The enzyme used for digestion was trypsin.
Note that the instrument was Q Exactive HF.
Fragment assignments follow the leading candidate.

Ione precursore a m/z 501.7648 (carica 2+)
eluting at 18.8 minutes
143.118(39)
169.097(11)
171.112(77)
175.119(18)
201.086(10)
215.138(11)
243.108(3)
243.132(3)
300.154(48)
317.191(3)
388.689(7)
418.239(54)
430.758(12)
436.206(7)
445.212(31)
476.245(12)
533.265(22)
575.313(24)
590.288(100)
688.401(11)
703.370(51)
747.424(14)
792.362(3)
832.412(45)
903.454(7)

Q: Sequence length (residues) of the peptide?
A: Residues: 10.

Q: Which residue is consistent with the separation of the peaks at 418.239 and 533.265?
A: The residue mass of aspartate (D) is 115.027, which matches the gap of 115.026.

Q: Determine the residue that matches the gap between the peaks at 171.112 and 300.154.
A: The residue mass of glutamate (E) is 129.043, which matches the gap of 129.042.

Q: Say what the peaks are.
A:
175.119  y1
317.191  y3
418.239  y4
533.265  y5
590.288  y6
703.370  y7
832.412  y8
903.454  y9
171.112  b2
300.154  b3
143.118  a2
201.086  AE internal
215.138  EL-CO internal
243.132  EL internal

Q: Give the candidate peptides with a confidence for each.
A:
#1 VAELGDTAAR [99%]

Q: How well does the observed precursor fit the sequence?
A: Calculation gives m/z 501.7644, hence an error of +0.9 ppm.

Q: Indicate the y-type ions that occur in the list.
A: y1, y3, y4, y5, y6, y7, y8 and y9.

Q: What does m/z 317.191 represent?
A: At m/z 317.191: y3, corresponding to the last 3 residues (AAR), charge 1+.